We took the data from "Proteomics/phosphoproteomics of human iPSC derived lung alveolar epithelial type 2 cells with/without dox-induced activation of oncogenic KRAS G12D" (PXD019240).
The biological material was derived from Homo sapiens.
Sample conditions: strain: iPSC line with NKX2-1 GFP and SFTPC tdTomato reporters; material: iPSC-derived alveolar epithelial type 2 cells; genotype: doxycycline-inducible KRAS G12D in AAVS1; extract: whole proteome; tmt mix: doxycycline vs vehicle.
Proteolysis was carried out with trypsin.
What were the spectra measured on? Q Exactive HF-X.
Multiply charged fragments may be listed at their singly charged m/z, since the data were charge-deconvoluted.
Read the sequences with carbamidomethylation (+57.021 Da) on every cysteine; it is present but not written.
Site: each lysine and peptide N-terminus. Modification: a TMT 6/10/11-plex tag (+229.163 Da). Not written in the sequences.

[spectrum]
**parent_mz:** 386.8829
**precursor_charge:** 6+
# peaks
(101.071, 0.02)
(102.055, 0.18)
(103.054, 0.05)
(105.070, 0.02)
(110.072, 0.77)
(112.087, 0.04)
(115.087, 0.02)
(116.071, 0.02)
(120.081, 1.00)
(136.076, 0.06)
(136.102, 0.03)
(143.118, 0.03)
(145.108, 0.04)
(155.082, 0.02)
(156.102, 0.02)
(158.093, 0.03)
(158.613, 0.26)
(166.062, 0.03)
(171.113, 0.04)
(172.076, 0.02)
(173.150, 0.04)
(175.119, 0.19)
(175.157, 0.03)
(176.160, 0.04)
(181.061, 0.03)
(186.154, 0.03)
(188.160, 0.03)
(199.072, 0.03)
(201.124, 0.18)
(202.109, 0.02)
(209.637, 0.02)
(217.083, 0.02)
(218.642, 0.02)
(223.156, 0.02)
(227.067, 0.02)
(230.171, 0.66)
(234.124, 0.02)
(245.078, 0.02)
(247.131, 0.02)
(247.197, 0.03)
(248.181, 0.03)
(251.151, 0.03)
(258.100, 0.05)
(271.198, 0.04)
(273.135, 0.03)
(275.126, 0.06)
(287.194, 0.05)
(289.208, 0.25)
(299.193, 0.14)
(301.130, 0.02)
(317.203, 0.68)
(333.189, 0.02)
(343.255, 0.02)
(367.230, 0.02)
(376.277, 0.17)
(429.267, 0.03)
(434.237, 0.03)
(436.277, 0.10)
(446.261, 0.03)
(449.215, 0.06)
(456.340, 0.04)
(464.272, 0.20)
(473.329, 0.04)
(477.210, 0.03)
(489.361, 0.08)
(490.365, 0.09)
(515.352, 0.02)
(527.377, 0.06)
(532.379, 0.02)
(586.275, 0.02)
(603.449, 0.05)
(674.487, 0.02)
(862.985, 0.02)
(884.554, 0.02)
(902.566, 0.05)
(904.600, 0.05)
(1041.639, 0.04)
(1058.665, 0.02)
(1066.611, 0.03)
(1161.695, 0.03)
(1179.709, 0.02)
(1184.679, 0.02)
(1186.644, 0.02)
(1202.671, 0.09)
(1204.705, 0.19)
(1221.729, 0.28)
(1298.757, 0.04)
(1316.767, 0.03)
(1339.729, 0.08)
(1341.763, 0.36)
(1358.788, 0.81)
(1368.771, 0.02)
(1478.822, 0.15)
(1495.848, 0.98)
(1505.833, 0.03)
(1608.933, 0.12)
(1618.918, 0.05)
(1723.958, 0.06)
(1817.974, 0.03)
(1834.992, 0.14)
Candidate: SFEDIHHYREQIKR
Certainty: confident
Alternative assignments: -
Elemental formula: C98[13C]8H164N28[15N]2O28
Precursor mass error: -0.1 ppm
Intensity explained: 75%
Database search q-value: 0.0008
Source protein: GTPase KRas (KRAS, P01116)
Position in protein: 89-102
Observed mass: 2315.254 Da
Assigned peaks:
175.12 y1
532.38 y2
902.57 y5
1058.67 y6
1221.73 y7
1358.79 y8
1495.85 y9
1608.93 y10
1723.96 y11
317.20 b1
464.27 b2
158.09 y1-NH3
515.35 y2-NH3
884.55 y5-H2O
1041.64 y6-NH3
1204.71 y7-NH3
1341.76 y8-NH3
1478.82 y9-NH3
1834.99 y12-H2O
446.26 b2-H2O
289.21 a1
436.28 a2
217.08 int ED-CO
223.16 int IH-CO
227.07 int ED-H2O
245.08 int ED
247.13 int HH-CO
251.15 int IH
273.14 int HY-CO
275.13 int HH
301.13 int HY
449.22 int YRE
586.28 int HYRE
101.07 immonium Q
102.06 immonium E
110.07 immonium H
112.09 immonium R-NH3
120.08 immonium F
136.08 immonium Y
230.17 tag ion